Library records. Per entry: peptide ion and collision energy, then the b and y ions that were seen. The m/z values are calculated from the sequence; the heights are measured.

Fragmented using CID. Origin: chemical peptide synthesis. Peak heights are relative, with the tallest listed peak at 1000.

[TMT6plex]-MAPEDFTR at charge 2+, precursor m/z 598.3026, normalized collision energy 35
175.12 ... 40 y1; 276.17 ... 10 y2; 361.21 ... 230 b1; 423.24 ... 840 y3; 432.25 ... 310 b2; 538.26 ... 210 y4; 658.34 ... 210 b4; 764.36 ... 220 y6;
773.37 ... 1000 b5; 835.39 ... 190 y7; 920.44 ... 120 b6; 1021.49 ... 80 b7

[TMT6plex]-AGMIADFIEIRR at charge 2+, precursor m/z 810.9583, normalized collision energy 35
301.21 ... 30 b1; 331.22 ... 10 y2; 358.23 ... 20 b2; 417.25 ... 10 y6^2+; 444.30 ... 70 y3; 489.27 ... 60 b3; 510.29 ... 30 y8^2+; 573.35 ... 20 y4;
602.35 ... 50 b4; 632.35 ... 10 y10^2+; 660.86 ... 40 y11^2+; 673.39 ... 60 b5; 686.43 ... 10 y5; 723.90 ... 190 b11^2+; 788.42 ... 1000 b6; 833.50 ... 500 y6;
935.49 ... 50 b7; 948.53 ... 40 y7; 1019.56 ... 30 y8; 1048.57 ... 60 b8; 1132.65 ... 10 y9; 1177.61 ... 160 b9; 1290.70 ... 60 b10; 1320.71 ... 20 y11;
1446.80 ... 280 b11

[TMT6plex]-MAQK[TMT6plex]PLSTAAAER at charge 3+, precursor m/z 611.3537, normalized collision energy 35
175.12 ... 65 y1; 361.21 ... 174 b1; 432.25 ... 109 b2; 459.29 ... 761 b4^2+; 507.81 ... 65 b5^2+; 517.27 ... 65 y5; 560.31 ... 152 b3; 564.35 ... 261 b6^2+;
618.32 ... 65 y6; 636.88 ... 196 y10^2+; 658.39 ... 283 b8^2+; 693.91 ... 348 b9^2+; 700.91 ... 109 y11^2+; 705.35 ... 196 y7; 729.43 ... 783 b10^2+; 736.43 ... 565 y12^2+;
764.95 ... 652 b11^2+; 818.44 ... 65 y8; 829.47 ... 1000 b12^2+; 915.49 ... 565 y9; 917.56 ... 109 b4

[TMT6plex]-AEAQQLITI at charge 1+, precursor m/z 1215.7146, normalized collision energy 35
430.25 ... 40 b2; 501.29 ... 40 b3; 629.35 ... 100 b4; 757.40 ... 290 b5; 870.49 ... 620 b6; 983.57 ... 1000 b7; 1084.62 ... 510 b8

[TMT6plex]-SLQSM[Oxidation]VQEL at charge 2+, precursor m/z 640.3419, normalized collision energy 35
261.14 ... 167 y2; 389.20 ... 278 y3; 430.29 ... 56 b2; 488.27 ... 167 y4; 558.34 ... 389 b3; 722.34 ... 222 y6; 792.41 ... 500 b5; 891.48 ... 1000 b6;
1019.54 ... 889 b7

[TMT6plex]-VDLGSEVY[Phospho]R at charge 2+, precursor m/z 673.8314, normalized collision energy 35
329.24 ... 150 b1; 418.15 ... 50 y2; 444.27 ... 1000 b2; 517.22 ... 270 y3; 557.35 ... 170 b3; 614.37 ... 130 b4; 646.26 ... 20 y4; 701.40 ... 90 b5;
733.29 ... 90 y5; 790.31 ... 260 y6; 830.45 ... 390 b6; 903.40 ... 800 y7; 929.51 ... 250 b7; 1018.42 ... 240 y8; 1172.54 ... 140 b8

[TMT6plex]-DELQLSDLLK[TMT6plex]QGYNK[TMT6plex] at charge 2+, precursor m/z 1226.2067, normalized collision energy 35
345.20 ... 33 b1; 376.28 ... 150 y1; 474.24 ... 183 b2; 490.32 ... 117 y2; 587.32 ... 67 b3; 653.38 ... 83 y3; 710.40 ... 133 y4; 711.45 ... 150 y8^2+;
715.38 ... 350 b4; 812.48 ... 83 y10^2+; 828.47 ... 267 b5; 838.46 ... 217 y5; 869.02 ... 67 y11^2+; 871.51 ... 17 b11^2+; 915.50 ... 100 b6; 933.05 ... 133 y12^2+;
981.55 ... 117 b13^2+; 989.59 ... 233 y13^2+; 1030.53 ... 1000 b7; 1038.57 ... 183 b14^2+; 1054.11 ... 1000 y14^2+; 1143.61 ... 417 b8; 1195.72 ... 933 y6; 1256.69 ... 83 b9;
1308.80 ... 200 y7; 1421.89 ... 817 y8; 1536.92 ... 267 y9; 1613.95 ... 350 b10; 1623.95 ... 233 y10; 1737.03 ... 200 y11; 1742.01 ... 83 b11; 1799.03 ... 67 b12;
1865.09 ... 150 y12; 1962.09 ... 50 b13; 1978.17 ... 50 y13

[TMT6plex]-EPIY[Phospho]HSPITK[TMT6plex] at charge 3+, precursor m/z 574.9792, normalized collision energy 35
344.23 ... 50 y4^2+; 359.21 ... 50 b1; 376.28 ... 80 y1; 387.75 ... 30 y5^2+; 456.27 ... 20 b2; 475.22 ... 160 b5^2+; 477.32 ... 140 y2; 518.74 ... 570 b6^2+;
567.27 ... 10 b7^2+; 569.35 ... 1000 b3; 590.41 ... 30 y3; 623.81 ... 80 b8^2+; 634.34 ... 20 y8^2+; 674.33 ... 50 b9^2+; 682.86 ... 40 y9^2+; 687.46 ... 430 y4;
774.49 ... 90 y5; 812.38 ... 40 b4; 949.44 ... 30 b5; 1036.47 ... 20 b6

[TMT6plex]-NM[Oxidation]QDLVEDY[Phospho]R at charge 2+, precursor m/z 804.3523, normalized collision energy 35
344.21 ... 50 b1; 418.15 ... 1000 y2; 491.25 ... 20 b2; 533.18 ... 100 y3; 619.31 ... 30 b3; 662.22 ... 40 y4; 734.33 ... 320 b4; 761.29 ... 50 y5;
847.42 ... 50 b5; 874.37 ... 460 y6; 946.49 ... 110 b6; 989.40 ... 50 y7; 1075.53 ... 100 b7; 1190.56 ... 700 b8; 1264.49 ... 30 y9; 1433.59 ... 20 b9

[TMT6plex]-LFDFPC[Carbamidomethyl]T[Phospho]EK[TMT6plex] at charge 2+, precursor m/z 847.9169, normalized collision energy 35
343.25 ... 100 b1; 376.28 ... 170 y1; 472.21 ... 40 y5^2+; 490.32 ... 100 b2; 505.32 ... 300 y2; 545.75 ... 50 y6^2+; 603.26 ... 40 y7^2+; 605.35 ... 1000 b3;
686.33 ... 60 y3; 752.42 ... 430 b4; 943.42 ... 170 y5; 1009.50 ... 20 b6; 1090.48 ... 380 y6; 1205.51 ... 10 y7; 1319.56 ... 20 b8; 1352.58 ... 50 y8

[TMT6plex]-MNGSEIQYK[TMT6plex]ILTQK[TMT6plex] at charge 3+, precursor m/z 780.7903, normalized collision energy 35
359.74 ... 19 y4^2+; 361.21 ... 76 b1; 376.28 ... 283 y1; 475.25 ... 94 b2; 504.33 ... 208 y2; 532.28 ... 19 b3; 594.91 ... 170 y6^2+; 605.38 ... 490 y3;
619.31 ... 57 b4; 676.44 ... 283 y7^2+; 718.47 ... 509 y4; 740.47 ... 245 y8^2+; 748.35 ... 736 b5; 755.41 ... 1000 b9^2+; 797.01 ... 283 y9^2+; 811.95 ... 415 b10^2+;
831.55 ... 358 y5; 861.43 ... 226 b6; 868.49 ... 623 b11^2+; 905.05 ... 113 y11^2+; 919.02 ... 189 b12^2+; 933.56 ... 245 y12^2+; 983.05 ... 264 b13^2+; 989.49 ... 245 b7;
990.58 ... 434 y13^2+; 1152.56 ... 57 b8; 1188.81 ... 76 y6; 1351.87 ... 57 y7; 1479.93 ... 19 y8

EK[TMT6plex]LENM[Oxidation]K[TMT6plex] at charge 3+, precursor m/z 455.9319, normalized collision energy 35
188.64 ... 40 y1^2+; 244.16 ... 40 b2^2+; 262.16 ... 230 y2^2+; 300.70 ... 80 b3^2+; 319.18 ... 1000 y3^2+; 365.22 ... 270 b4^2+; 376.28 ... 810 y1; 383.70 ... 200 y4^2+;
422.24 ... 160 b5^2+; 440.24 ... 380 y5^2+; 487.31 ... 510 b2; 495.76 ... 90 b6^2+; 523.31 ... 300 y2; 600.39 ... 230 b3; 618.87 ... 30 y6^2+; 637.35 ... 310 y3;
729.43 ... 280 b4; 766.40 ... 20 y4; 843.48 ... 10 b5